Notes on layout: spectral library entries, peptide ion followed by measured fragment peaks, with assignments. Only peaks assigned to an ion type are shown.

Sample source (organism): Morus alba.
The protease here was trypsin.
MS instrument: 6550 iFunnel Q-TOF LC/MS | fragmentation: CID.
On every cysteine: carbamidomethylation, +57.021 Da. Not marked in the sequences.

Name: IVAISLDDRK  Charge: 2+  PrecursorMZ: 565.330
    86.095	100 <imm L/I>
    185.164	91 <a(2)>
    213.159	43 <b(2)>
    284.195	30 <b(3)>
    303.211	31 <y(2)>
    397.277	11 <b(4)>
    459.246	29 <y(8)^2+>
    508.787	14 <y(9)^2+>
    646.353	8 <y(5)>
    733.385	41 <y(6)>
    846.462	21 <y(7)>
    917.507	68 <y(8)>
Certainty: 99%

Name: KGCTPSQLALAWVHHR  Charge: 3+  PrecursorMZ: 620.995
    70.064	15 <imm P>
    84.079	43 <imm K-NH3>
    86.097	100 <imm L/I>
    110.071	20 <imm H>
    159.090	61 <imm W>
    186.123	37 <b(2)>
    225.121	28 <y(3)^2+>
    436.711	15 <b(8)^2+>
    449.232	30 <y(3)>
    459.761	22 <y(7)^2+>
    548.300	40 <y(4)>
    615.318	16 <precursor-NH3^3+>
    734.376	20 <y(5)>
    775.389	35 <b(14)^2+>
    838.426	17 <y(14)^2+>
    1056.559	22 <b(10)>
Certainty: 99%

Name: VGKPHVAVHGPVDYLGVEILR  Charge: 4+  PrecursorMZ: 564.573
    70.065	18 <imm P>
    72.080	46 <imm V>
    86.095	100 <imm L/I>
    129.102	10 <a(2)>
    136.076	29 <imm Y>
    157.096	11 <b(2)>
    175.117	5 <y(1)>
    186.121	4 <int(GK)>
    285.187	6 <b(3)>
    288.203	6 <y(2)>
    394.740	5 <b(8)^2+>
    401.284	13 <y(3)>
    431.904	17 <b(13)^3+>
    486.255	12 <b(14)^3+>
    530.330	22 <y(4)>
    542.964	7 <b(16)^3+>
    629.401	9 <y(5)>
    647.353	22 <b(13)^2+>
    686.417	54 <y(6)>
    728.893	27 <b(14)^2+>
    729.390	31 <b(14)^2+ iso1>
    785.417	6 <b(15)^2+>
    813.950	9 <b(16)^2+>
    863.472	8 <b(17)^2+>
Certainty: 99%

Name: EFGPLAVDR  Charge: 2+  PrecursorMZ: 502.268
    70.065	38 <imm P>
    72.082	32 <imm V>
    86.097	23 <imm L/I>
    120.079	17 <imm F>
    175.117	21 <y(1)>
    249.124	82 <a(2)>
    259.107	26 <b(2)-H2O>
    268.167	26 <int(GPL)>
    273.115	13 <y(2)-NH3>
    277.121	17 <b(2)>
    290.146	30 <y(2)>
    334.139	14 <b(3)>
    335.701	100 <y(6)^2+>
    364.209	60 <y(7)^2+>
    389.218	99 <y(3)>
    413.183	21 <b(4)-H2O>
    460.250	93 <y(4)>
    493.262	14 <precursor-H2O^2+>
    493.754	12 <precursor-NH3^2+>
    526.266	29 <b(5)-H2O>
    573.329	13 <y(5)>
    597.295	13 <b(6)-H2O>
    670.387	38 <y(6)>
    727.409	73 <y(7)>
Certainty: 99%